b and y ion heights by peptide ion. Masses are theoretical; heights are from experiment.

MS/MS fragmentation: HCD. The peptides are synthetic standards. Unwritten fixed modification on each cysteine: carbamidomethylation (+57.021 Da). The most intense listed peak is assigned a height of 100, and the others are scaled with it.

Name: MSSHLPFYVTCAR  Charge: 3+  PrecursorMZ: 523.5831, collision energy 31
175.119,6% = y_1
246.156,6% = y_2
254.121,5% = y_4++
303.655,2% = y_5++
400.692,1% = b_7++
406.187,26% = y_3
443.171,9% = b_4
482.223,2% = b_8++
507.234,100% = y_4
556.255,36% = b_5
582.281,1% = b_10++
606.303,62% = y_5
653.308,4% = b_6
719.351,2% = y_12++
769.366,28% = y_6
800.376,26% = b_7
916.435,6% = y_7
963.439,18% = b_8
1013.487,19% = y_8
1062.508,2% = b_9
1126.571,2% = y_9

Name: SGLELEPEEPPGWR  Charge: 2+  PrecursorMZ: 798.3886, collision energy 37
145.061,3% = b_2
175.119,9% = y_1
258.145,26% = b_3
361.198,2% = y_2
387.187,21% = b_4
418.220,2% = y_3
484.235,3% = y_8++
500.271,5% = b_5
515.273,7% = y_4
612.325,100% = y_5
629.314,1% = b_6
741.368,10% = y_6
870.410,3% = y_7
967.463,77% = y_8
1096.506,12% = y_9
1209.590,8% = y_10
1338.632,2% = y_11

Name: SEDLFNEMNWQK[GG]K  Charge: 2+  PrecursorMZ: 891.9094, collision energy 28
147.113,27% = y_1
217.082,19% = b_2
332.109,100% = b_3
389.251,43% = y_2
445.193,44% = b_4
517.309,17% = y_3
669.817,36% = y_9++
703.389,21% = y_4
726.359,24% = y_10++
783.872,17% = y_11++
817.432,30% = y_5
835.347,28% = b_7
948.472,43% = y_6
1077.515,52% = y_7
1191.557,95% = y_8
1338.626,61% = y_9